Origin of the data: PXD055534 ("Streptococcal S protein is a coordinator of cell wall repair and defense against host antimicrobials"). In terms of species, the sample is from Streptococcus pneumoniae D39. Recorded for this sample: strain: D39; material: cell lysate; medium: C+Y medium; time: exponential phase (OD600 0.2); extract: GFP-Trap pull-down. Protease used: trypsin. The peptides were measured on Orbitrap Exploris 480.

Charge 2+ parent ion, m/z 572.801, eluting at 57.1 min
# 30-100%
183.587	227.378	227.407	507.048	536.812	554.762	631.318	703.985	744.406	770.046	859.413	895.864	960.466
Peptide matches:
1. LATDIENNVR - good
Molecular formula: C47H81N15O18
Theoretical neutral mass: 1143.5884 Da
Share of listed intensity explained: 38%
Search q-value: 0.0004
From protein: Cell division protein FtsX (ftsX, Q04LE4)
Location: 50-59
Protein's organism: Streptococcus pneumoniae
Order not fixed by the main ion series: L1-A2, E6-R10
Fragment annotation:
631.318 → y5
744.406 → y6
859.413 → y7
960.466 → y8